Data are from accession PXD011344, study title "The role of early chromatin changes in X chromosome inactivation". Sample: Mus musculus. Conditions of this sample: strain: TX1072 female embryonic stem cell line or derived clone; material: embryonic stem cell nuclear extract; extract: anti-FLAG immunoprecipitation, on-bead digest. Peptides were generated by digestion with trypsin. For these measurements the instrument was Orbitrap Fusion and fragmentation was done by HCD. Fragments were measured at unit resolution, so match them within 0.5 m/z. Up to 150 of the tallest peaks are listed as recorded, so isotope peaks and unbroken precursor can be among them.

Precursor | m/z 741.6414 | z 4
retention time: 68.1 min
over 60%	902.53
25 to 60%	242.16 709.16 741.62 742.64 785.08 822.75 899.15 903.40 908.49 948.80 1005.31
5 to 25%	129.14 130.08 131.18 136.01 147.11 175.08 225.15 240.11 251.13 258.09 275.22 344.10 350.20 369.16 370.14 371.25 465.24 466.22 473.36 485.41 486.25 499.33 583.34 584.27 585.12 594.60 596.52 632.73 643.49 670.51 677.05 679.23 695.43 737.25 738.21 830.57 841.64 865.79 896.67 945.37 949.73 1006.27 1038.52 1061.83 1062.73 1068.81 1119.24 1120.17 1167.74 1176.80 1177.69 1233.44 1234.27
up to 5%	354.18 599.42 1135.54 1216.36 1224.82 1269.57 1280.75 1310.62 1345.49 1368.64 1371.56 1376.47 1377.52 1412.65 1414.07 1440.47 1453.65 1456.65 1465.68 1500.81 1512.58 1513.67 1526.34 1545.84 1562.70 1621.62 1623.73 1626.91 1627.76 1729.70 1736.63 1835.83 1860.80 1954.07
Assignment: LQQELDDLLVDLDHQRQSVSNLEKK (0.99)
Modifications: none | Mass error: +0.2 ppm | Explained intensity: 49% | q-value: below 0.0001 | Protein match: Myosin-9 (Myh9, Q8VDD5) | Organism: Mus musculus
Fragment ions:
129.14	y_1-H2O
147.11	y_1
225.15	b_2-NH3
242.16	b_2
258.09	y_2-NH3
275.22	y_2
370.14	b_3
485.41	y_12 3+
584.27	a_5 or b_10 2+
632.73	y_16 3+
670.51	y_17 3+
737.25	prec-H2O 4+
785.08	y_13 2+
822.75	y_21 3+
841.64	y_14 2+
865.79	y_22 3+
899.15	y_15 2+
902.53	y_23-H2O 3+ or y_23-NH3 3+
908.49	y_23 3+
948.80	y_16 2+
1005.31	y_17 2+
1061.83	y_18 2+
1119.24	y_19 2+
1176.80	y_20 2+
1233.44	y_21 2+
1280.75	b_22 2+
1345.49	b_23 2+